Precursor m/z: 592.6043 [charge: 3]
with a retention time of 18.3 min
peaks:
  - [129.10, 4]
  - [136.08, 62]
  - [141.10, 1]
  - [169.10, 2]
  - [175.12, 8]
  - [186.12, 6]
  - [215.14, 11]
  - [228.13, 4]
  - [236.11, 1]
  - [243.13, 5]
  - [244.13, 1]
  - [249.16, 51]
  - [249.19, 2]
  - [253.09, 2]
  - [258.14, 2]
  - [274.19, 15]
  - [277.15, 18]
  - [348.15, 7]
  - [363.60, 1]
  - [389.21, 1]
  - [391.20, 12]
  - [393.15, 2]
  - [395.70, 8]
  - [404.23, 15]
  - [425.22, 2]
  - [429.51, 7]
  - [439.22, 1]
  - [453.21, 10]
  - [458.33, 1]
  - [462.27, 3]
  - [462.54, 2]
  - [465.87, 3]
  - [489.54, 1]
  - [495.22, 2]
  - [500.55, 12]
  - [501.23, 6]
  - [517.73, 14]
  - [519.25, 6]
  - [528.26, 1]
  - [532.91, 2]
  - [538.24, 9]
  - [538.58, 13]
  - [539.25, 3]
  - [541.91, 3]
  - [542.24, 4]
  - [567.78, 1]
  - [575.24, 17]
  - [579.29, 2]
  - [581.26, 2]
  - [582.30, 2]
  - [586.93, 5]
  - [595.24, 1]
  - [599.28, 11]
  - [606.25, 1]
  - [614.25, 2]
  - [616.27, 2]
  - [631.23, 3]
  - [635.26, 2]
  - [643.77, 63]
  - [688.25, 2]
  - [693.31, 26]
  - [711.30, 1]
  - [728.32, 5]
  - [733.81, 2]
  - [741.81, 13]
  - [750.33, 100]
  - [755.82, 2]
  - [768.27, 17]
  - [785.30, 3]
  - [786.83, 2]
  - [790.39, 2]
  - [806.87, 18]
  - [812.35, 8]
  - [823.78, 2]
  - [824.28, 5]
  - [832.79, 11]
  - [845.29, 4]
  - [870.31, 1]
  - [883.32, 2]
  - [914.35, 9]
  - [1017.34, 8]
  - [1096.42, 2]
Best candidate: YLNVHDEDRDDQTR - 0.99
Modified residues: none | Monoisotopic mass: 1774.7871 Da | Mass error: +2.3 ppm | Cleavages seen: 11 of 13 | Protein match: Cytoplasmic dynein 1 light intermediate chain 1 (DYNC1LI1, Q9Y6G9) | Position in protein: 103-116 | Organism: Homo sapiens | Order taken from the database: R9-D10, Q12-T13
What each peak is: 136.08 = imm. Y, 175.12 = y1, 228.13 = internal-LN, 249.16 = a2, 253.09 = internal-HD, 277.15 = b2, 391.20 = b3, 395.70 = y6^2, 404.23 = y3, 453.21 = y7^2, 462.54 = y11^3, 500.55 = y12^3, 517.73 = y8^2, 519.25 = y4, 538.24 = y13^3, 538.58 = y13^3 isotope, 575.24 = y9^2, 586.93 = prec-17^3, 616.27 = y5-18, 635.26 = y10-17^2, 643.77 = y10^2, 693.31 = y11^2, 741.81 = b12-18^2, 750.33 = y12^2, 806.87 = y13^2

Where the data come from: Sample source (organism): Homo sapiens. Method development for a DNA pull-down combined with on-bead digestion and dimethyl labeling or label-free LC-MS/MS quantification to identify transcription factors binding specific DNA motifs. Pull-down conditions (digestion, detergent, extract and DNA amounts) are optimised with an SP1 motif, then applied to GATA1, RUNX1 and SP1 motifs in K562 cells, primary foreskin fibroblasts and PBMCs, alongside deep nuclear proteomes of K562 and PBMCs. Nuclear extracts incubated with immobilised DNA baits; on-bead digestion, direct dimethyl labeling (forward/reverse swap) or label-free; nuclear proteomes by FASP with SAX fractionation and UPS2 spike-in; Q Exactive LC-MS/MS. Sample details: material: peripheral blood mononuclear cell nuclear extract; treatment: none (nuclear proteome); extract: nuclear extract, FASP digest; method: label-free, SAX fractionation; fraction: SAX pH 5. Peptides were fragmented with HCD.